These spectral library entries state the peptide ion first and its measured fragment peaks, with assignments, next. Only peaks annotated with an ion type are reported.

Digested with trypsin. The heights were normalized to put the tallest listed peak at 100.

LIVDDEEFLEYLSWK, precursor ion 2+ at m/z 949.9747
120.081 22 F immonium
136.075 14 Y immonium
147.112 13 y1
159.094 20 W immonium
199.177 100 a2
227.173 65 b2
333.191 10 y2
420.223 25 y3
459.172 5 internal VDDE
489.146 7 internal DDEE
533.308 16 y4
696.372 27 y5
807.407 5 y6-H2O
825.416 28 y6
938.489 31 y7
1085.566 34 y8
1214.607 20 y9
1343.662 11 y10
1458.695 12 y11
1573.713 31 y12
1672.775 21 y13
Match confidence: very high, 99%

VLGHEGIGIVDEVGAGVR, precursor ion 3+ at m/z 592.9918
102.056 9 E immonium
110.071 5 H immonium
175.117 9 y1
217.081 5 internal DE-CO
245.075 15 internal DE
331.211 10 y3
344.146 8 internal VDE
402.249 8 y4
442.243 5 y5-NH3
459.268 100 y5
558.337 42 y6
678.394 5 a7
687.378 32 y7
706.391 19 b7
735.412 6 a8
763.410 73 b8
784.391 5 y8-H2O
802.405 76 y8
848.499 25 a9
876.494 59 b9
901.475 26 y9
975.557 10 b10
1090.593 13 b11
1219.634 13 b12
Match confidence: very high, 99%

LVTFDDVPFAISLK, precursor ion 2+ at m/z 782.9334
120.079 38 F immonium
129.101 17 y1-H2O
185.165 70 a2
201.122 14 internal VT
213.156 45 b2
296.198 8 b3-H2O
314.209 11 b3
316.166 13 internal PFA
347.228 20 y3
364.151 10 internal TFD
378.132 9 internal FDD
429.252 11 y8-NH3++
460.314 9 y4
479.177 13 internal TFDD
516.286 7 internal PFAIS
531.341 9 y5
673.327 18 b6-H2O
775.473 100 y7
874.541 17 y8
989.576 18 y9
1104.593 48 y10
1251.678 25 y11
1352.705 32 y12
Match confidence: very high, 99%